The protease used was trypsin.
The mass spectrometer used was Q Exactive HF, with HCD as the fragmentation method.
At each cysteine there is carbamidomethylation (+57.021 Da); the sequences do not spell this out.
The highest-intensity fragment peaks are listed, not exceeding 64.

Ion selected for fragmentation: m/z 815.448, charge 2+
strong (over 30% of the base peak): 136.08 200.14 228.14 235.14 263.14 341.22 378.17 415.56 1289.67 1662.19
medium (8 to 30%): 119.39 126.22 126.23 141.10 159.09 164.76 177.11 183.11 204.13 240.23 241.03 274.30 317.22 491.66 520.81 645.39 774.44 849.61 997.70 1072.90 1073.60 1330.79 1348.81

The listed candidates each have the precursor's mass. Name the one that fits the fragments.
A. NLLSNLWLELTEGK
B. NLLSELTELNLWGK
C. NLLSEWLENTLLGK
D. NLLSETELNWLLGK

C. b and y ions that find a matching peak: 4 for A, 5 for B, 8 for C and 6 for D.

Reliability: confident
Explained peaks: 159.09 Imm-W | 200.14 a2 | 204.13 y2 | 228.14 b2 | 317.22 y3 | 341.22 b3 | 645.39 y6 | 774.44 y7 | 1073.60 y9 | 1289.67 y11